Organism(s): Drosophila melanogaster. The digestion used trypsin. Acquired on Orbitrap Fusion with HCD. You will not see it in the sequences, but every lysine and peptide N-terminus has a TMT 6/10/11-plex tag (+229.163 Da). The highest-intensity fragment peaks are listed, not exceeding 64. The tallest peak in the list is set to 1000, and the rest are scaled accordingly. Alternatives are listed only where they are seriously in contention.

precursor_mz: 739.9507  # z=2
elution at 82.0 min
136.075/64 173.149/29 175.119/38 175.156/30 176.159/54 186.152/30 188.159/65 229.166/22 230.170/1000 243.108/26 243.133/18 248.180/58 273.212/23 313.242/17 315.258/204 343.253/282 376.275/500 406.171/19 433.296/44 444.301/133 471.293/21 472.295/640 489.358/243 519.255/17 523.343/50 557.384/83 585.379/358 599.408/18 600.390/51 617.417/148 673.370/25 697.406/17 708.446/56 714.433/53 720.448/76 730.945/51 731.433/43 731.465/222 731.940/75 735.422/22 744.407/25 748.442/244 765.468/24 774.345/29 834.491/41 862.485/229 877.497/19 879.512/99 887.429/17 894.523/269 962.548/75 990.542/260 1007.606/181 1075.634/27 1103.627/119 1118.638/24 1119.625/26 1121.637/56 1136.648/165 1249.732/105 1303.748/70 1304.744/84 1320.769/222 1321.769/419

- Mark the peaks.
  376.275	y1+
489.358	y2+
617.417	y3+
731.465	y4+
894.523	y5+
1007.606	y6+
1136.648	y7+
343.253	b1+
472.295	b2+
585.379	b3+
748.442	b4+
862.485	b5+
990.542	b6+
1103.627	b7+
599.408	y3-H2O+
600.390	y3-NH3+
714.433	y4-NH3+
877.497	y5-NH3+
1118.638	y7-H2O+
1119.625	y7-NH3+
315.258	a1+
444.301	a2+
557.384	a3+
720.448	a4+
834.491	a5+
962.548	a6+
1075.634	a7+
730.945	p-H2O++
731.433	p-NH3++
243.108	internal-NQ
243.133	internal-EL
406.171	internal-YNQ
519.255	internal-LYNQ
136.075	Y immonium
230.170	cleaved tag
731.940	p-NH3++ iso1

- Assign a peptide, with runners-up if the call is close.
  1) LELYNQLK (99%)